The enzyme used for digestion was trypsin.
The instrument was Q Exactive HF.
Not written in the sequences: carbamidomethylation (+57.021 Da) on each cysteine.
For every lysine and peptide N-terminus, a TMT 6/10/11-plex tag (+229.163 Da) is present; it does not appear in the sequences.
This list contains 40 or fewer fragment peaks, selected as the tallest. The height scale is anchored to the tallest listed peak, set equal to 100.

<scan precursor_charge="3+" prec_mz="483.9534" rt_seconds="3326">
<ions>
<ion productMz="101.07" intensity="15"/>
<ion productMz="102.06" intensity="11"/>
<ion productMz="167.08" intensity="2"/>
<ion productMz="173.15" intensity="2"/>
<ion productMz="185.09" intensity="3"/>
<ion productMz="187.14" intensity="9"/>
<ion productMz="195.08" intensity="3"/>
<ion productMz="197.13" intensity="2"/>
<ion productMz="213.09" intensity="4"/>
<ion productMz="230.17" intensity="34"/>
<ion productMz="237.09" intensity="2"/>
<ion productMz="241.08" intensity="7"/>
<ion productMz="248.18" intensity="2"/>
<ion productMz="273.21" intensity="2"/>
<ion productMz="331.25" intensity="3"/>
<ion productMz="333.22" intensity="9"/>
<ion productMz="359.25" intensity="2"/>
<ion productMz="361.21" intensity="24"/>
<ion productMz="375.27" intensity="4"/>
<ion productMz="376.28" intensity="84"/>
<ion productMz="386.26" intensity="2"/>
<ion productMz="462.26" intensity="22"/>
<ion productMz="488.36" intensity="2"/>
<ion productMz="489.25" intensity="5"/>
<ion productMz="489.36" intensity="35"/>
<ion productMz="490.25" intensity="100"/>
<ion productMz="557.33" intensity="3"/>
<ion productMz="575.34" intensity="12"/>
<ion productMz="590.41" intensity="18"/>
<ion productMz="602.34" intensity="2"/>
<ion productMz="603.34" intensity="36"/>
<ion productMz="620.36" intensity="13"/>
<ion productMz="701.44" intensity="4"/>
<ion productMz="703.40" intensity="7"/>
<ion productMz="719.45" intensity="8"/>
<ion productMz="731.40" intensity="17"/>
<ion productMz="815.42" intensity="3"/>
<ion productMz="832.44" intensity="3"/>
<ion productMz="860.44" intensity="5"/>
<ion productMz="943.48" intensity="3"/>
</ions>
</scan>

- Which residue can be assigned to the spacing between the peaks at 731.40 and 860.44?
  Observed difference: 129.04. Matching residue: glutamate (E). Residue mass: 129.04.

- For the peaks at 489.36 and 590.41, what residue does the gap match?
  A difference of 101.05 is observed; it matches threonine (T), residue mass 101.05.

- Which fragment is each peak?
  376.28 → y_1 +K
489.36 → y_2 +I
590.41 → y_3 +T
719.45 → y_4 +E
361.21 → b_1 +M
490.25 → b_2 +E
603.34 → b_3 +L
731.40 → b_4 +Q
860.44 → b_5 +E
359.25 → y_1-NH3
701.44 → y_4-H2O
943.48 → b_6-H2O
333.22 → a_1
462.26 → a_2
575.34 → a_3
703.40 → a_4
832.44 → a_5
101.07 → Q immonium
102.06 → E immonium
230.17 → cleaved tag

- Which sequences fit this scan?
  MELQETIK (confidence 0.99)

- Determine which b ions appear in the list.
  b1, b2, b3, b4 and b5.

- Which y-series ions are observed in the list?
  y1, y2, y3 and y4.

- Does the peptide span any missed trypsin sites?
  Zero.